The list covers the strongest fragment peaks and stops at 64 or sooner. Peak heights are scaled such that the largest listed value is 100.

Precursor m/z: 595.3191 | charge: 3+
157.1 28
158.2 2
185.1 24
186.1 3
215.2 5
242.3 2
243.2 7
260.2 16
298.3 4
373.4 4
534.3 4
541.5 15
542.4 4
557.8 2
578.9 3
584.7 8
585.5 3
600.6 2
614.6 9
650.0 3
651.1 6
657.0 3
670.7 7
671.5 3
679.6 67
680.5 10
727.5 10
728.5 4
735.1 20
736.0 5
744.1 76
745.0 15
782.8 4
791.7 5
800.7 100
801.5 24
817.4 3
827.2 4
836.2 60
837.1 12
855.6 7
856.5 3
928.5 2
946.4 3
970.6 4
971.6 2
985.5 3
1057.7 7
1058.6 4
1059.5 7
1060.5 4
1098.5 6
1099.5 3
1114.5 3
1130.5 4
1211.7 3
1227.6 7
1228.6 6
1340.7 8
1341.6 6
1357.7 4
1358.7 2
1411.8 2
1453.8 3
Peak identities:
260.2 → y2 +LK
373.4 → y3 +I
541.5 → y5 +PA
727.5 → y7 +GE
855.6 → y8 +K
970.6 → y9 +D
651.1 → y12++ +DQS
1357.7 → y13 +G
679.6 → y13++
744.1 → y14++ +E
800.7 → y15++ +L
836.2 → y16++ +A
185.1 → b2 +LA
298.3 → b3 +L
1114.5 → b11
1340.7 → b13 +EP
1411.8 → b14 +A
242.3 → y2-H2O
735.1 → y14-H2O++
157.1 → a2
584.7 → y11-H2O++ or y11-NH3++
542.4 → y5 isotope
728.5 → y7 isotope
856.5 → y8 isotope
971.6 → y9 isotope
1341.6 → b13 isotope
1358.7 → y13 isotope
Proposed peptide: LALEGDQSDKGEPAILK
Confidence: very strong, 99%
Modified residues: none | Formula: C77H130N20O28 | Precursor mass error: -0.5 ppm | Intensity explained: 71% | Bond coverage: 13 of 16 | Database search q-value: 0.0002 | Precursor neutral mass: 1782.935 Da | Residues the ladder does not order: D6-S8, L16-K17

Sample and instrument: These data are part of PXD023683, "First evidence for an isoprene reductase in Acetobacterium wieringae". Recorded for this sample: organism: enrichment culture (Acetobacterium wieringae and Comamonas sp.); material: cells; medium: H2/bicarbonate minimal medium; treatment: no isoprene; time: 10 days. Cleavage enzyme: trypsin. Instrument: Orbitrap Fusion Lumos (fragmentation by HCD). Expect fragment mass errors of up to 0.5 m/z.